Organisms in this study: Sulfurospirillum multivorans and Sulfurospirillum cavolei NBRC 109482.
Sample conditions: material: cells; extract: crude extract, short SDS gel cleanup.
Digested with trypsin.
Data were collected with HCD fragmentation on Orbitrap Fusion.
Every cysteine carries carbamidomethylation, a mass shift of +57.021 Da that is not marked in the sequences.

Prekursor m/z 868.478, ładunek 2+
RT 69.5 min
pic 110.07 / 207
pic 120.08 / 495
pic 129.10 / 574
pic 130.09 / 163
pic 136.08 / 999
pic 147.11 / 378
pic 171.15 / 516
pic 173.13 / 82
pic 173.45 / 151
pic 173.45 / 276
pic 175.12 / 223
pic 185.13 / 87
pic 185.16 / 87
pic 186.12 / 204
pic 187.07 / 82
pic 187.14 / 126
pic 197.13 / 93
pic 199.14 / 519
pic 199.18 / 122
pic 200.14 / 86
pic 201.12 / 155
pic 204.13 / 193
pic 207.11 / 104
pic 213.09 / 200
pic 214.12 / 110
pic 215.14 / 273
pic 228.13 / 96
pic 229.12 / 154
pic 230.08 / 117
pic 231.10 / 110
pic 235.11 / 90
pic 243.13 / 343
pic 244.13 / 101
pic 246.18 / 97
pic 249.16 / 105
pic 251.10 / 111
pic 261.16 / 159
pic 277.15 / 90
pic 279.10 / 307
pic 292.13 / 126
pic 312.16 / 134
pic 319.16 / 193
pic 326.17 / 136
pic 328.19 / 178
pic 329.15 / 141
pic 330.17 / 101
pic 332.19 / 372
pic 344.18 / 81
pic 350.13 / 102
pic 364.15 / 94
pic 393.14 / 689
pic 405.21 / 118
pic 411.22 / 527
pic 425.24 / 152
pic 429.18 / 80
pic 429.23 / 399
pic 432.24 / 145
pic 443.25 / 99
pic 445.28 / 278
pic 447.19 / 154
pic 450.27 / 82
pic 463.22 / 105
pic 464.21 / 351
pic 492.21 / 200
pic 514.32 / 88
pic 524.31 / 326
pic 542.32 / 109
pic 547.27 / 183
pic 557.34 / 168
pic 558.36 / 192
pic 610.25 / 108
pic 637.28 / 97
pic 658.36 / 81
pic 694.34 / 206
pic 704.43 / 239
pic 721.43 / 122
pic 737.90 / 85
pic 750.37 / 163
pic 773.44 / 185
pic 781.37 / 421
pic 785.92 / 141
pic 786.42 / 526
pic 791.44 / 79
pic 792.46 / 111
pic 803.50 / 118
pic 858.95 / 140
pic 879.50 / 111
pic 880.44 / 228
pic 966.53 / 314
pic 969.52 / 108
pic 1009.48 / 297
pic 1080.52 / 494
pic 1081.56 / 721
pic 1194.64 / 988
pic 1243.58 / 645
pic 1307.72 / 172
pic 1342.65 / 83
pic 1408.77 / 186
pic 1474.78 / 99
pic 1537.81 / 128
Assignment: VVETILDSSAYLIANK (confidence 99%)
Modified residues: none; Share of listed intensity explained: 42%; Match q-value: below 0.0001; From protein: ATP phosphoribosyltransferase (hisG, A0AA86DXH6); Position in protein: 166-181; Protein's organism: Sulfurospirillum multivorans; Measured neutral mass: 1734.941 Da
Identified fragments: immonium Y at 136.08; y11 at 1194.64; y10 at 1081.56; y1-H2O at 129.10; b4-H2O at 411.22; b2 at 199.14; a2 at 171.15; b4 at 429.23; y1 at 147.11; y3 at 332.19; b5-H2O at 524.31; y9 at 966.53; y4 at 445.28; y5 at 558.36; y13 at 1408.77; b3 at 328.19; y12 at 1307.72; y1-NH3 at 130.09; y2 at 261.16; internal ETI-H2O at 326.17; internal VET-H2O at 312.16; y14 at 1537.81; y6 at 721.43; y8 at 879.50; y7 at 792.46; b5 at 542.32; internal VET at 330.17; y2-NH3 at 244.13; internal VETI at 443.25; a5 at 514.32; internal ETI at 344.18